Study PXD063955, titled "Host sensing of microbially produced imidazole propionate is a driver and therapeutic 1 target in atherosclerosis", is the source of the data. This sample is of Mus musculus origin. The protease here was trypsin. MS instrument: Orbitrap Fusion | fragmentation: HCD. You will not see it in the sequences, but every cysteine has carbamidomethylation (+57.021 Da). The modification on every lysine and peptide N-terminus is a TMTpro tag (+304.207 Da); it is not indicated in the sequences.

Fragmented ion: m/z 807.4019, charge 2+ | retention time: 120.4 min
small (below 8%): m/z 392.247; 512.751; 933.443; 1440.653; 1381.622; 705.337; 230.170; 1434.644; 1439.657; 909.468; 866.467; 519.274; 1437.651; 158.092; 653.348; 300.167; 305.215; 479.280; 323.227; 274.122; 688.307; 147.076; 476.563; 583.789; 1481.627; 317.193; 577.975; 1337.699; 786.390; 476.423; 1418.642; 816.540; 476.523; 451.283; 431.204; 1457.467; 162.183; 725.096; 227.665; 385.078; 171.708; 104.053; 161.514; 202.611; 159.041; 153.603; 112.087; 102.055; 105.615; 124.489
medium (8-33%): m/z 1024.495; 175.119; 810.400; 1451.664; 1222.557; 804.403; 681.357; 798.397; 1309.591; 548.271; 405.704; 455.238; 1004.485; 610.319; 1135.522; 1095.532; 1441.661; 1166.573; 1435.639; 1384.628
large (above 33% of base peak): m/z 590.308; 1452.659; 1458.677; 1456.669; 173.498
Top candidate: no peptide assigned